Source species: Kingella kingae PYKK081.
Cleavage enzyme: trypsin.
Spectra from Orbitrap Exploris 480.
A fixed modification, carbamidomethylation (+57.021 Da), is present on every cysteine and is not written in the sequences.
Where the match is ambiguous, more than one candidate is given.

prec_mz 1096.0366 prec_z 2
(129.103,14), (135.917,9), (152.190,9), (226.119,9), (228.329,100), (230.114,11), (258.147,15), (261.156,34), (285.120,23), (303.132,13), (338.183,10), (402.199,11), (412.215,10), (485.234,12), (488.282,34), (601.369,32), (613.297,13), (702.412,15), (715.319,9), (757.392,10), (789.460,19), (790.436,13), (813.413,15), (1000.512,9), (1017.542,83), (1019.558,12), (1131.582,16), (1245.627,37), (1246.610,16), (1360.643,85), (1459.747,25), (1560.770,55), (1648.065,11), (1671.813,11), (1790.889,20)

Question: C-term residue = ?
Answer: Residue: lysine (K).

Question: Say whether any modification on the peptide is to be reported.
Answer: Modifications to report: none.

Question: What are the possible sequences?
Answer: GSTGVTQTVDGGNPMSTLNINK
Match confidence: 99%

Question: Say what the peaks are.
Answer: 129.103 = y1-H2O; 230.114 = int TQ; 258.147 = int TGV; 261.156 = y2; 285.120 = b4-H2O; 303.132 = b4; 402.199 = b5; 485.234 = b6-H2O; 488.282 = y4; 601.369 = y5; 613.297 = b7-H2O; 702.412 = y6; 715.319 = b8-NH3; 789.460 = y7; 813.413 = b9-H2O; 1000.512 = y9-NH3; 1017.542 = y9; 1131.582 = y10; 1245.627 = y12; 1360.643 = y13; 1560.770 = y15; 1671.813 = y16-NH3

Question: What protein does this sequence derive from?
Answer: Tfp pilus assembly protein PilW (NCTC10529_01295, A0AAX2J5G7), residues 144 to 165.

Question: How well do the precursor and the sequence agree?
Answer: Against the calculated m/z of 1096.0366, the error is 0.0 ppm.